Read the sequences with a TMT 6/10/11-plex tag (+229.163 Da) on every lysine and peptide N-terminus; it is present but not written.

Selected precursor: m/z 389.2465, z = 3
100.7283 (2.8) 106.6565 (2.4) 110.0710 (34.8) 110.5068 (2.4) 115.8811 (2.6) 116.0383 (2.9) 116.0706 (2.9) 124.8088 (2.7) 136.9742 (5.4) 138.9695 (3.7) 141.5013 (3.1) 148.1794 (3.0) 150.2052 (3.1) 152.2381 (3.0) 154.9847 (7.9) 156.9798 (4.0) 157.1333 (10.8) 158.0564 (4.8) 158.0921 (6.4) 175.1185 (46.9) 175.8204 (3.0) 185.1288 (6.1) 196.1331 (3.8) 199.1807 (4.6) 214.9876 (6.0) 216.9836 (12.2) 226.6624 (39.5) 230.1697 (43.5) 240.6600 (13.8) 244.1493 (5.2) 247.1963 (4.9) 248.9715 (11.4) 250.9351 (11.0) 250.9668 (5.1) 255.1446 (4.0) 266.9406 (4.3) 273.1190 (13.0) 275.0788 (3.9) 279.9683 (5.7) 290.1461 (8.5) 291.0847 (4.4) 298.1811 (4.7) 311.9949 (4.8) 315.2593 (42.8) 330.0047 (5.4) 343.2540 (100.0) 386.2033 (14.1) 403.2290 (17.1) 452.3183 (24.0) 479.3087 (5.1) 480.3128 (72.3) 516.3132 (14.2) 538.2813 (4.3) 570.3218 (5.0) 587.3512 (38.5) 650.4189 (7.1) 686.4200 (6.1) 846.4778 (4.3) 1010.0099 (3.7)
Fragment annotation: {"immonium H": 110.0710, "internal AI-CO": 157.1333, "y1-NH3": 158.0921, "y1": 175.1185, "internal AI": 185.1288, "tag ion": 230.1697, "b2^2": 240.6600, "y2-NH3": 273.1190, "y2": 290.1461, "a1": 315.2593, "b1": 343.2540, "y3-NH3": 386.2033, "y3": 403.2290, "a2": 452.3183, "b2": 480.3128, "y4": 516.3132, "y5-NH3": 570.3218, "y5": 587.3512, "b4": 650.4189, "y6": 686.4200}
Candidate sequences:
* LHVAILDR, probability 0.99
Mods: only the fixed ones
Molecular formula: C50[13C]4H93N14[15N]O13
Theoretical neutral mass: 1164.7182 Da
Intensity explained: 71%
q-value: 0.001
Protein match: Plectin (PLEC, A0A8I3N0L9)
Position in protein: 455-462
Neutral mass: 1164.718 Da

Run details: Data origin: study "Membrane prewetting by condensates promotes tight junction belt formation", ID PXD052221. Sample origin: Canis lupus familiaris. APEX2 biotin-phenol labelling, SP3 digestion with trypsin, TMT10plex labelling, high-pH fractionation into 6 fractions, nanoLC on Orbitrap Fusion Lumos, data-dependent acquisition. Sample conditions: strain: MDCK-II. Protein digestion was performed with trypsin. The peptides were measured on Orbitrap Fusion Lumos.